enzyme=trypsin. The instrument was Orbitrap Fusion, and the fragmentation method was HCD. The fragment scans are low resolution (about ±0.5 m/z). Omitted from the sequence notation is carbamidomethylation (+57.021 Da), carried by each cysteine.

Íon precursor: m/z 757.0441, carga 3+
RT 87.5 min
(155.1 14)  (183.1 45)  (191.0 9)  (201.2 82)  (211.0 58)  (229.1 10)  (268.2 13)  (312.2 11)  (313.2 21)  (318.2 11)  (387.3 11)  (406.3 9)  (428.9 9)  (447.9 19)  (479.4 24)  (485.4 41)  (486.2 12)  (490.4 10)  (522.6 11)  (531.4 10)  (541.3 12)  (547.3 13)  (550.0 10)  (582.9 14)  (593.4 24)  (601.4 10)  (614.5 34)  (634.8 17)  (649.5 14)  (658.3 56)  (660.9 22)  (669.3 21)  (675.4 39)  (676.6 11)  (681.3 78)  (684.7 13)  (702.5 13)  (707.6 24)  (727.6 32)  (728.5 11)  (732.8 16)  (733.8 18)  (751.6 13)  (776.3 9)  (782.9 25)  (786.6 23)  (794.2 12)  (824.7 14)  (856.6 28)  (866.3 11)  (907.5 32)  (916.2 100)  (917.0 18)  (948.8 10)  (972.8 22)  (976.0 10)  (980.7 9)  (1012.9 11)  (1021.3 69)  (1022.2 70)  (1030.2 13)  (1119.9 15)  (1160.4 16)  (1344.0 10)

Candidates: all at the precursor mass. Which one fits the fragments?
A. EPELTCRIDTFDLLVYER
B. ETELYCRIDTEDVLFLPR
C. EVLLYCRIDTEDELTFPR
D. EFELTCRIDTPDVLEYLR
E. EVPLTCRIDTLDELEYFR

Answer E: EVPLTCRIDTLDELEYFR.

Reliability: 0.99
Interpreted peaks:
916.2 → y14^2
201.2 → a2
681.3 → y16^3
1021.3 → y16^2
485.4 → y3
614.5 → y4
727.6 → y5
856.6 → y6 or b7
593.4 → y9^2 or b10^2
707.6 → y11^2 or b12^2
972.8 → y15^2
728.5 → y5+i
428.9 → b7^2 or y6^2